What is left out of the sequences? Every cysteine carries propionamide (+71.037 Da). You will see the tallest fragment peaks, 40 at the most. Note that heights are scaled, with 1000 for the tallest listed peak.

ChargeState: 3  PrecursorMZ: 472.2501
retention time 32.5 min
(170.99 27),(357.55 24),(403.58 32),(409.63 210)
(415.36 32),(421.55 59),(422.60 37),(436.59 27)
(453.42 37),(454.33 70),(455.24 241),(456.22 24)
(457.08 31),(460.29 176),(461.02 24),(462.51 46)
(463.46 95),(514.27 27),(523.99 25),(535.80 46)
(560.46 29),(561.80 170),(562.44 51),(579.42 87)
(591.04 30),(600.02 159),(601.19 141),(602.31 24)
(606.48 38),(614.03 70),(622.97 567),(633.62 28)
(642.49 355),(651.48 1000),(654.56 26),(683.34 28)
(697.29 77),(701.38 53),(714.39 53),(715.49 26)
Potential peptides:
1) IGSSEVQISVMHK (99%)
PTMs: none
Calculated mass: 1413.7286 Da
Precursor mass error: -0.1 ppm
Intensity explained: 53%
Cleavages seen: 7 of 12
Order not fixed by the main ion series: E5-Q7, I8-S9, M11-K13
Peaks accounted for:
(170.99 27) b2,(357.55 24) n/a,(403.58 32) n/a,(409.63 210) n/a
(415.36 32) y3,(421.55 59) n/a,(422.60 37) n/a,(436.59 27) n/a
(453.42 37) n/a,(454.33 70) n/a,(455.24 241) n/a,(456.22 24) n/a
(457.08 31) n/a,(460.29 176) n/a,(461.02 24) n/a,(462.51 46) n/a
(463.46 95) n/a,(514.27 27) y4,(523.99 25) n/a,(535.80 46) y9++
(560.46 29) n/a,(561.80 170) n/a,(562.44 51) n/a,(579.42 87) y10++
(591.04 30) n/a,(600.02 159) n/a,(601.19 141) n/a,(602.31 24) n/a
(606.48 38) n/a,(614.03 70) n/a,(622.97 567) y11++,(633.62 28) n/a
(642.49 355) y12-H2O++,(651.48 1000) y12++,(654.56 26) n/a,(683.34 28) n/a
(697.29 77) n/a,(701.38 53) b7,(714.39 53) y6,(715.49 26) y6 isotope

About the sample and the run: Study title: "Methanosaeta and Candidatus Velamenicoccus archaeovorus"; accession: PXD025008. Sample conditions: run type: fraction series; organism: Methanosaeta and Candidatus Velamenicoccus archaeovorus (enrichment culture); material: cells; medium: methanogenic medium with limonene as carbon source; fraction: gel slice 02. The peptides result from digestion with trypsin. Instrument: LTQ Orbitrap Velos (fragmentation by CID). Fragment m/z values are accurate only to about 0.5.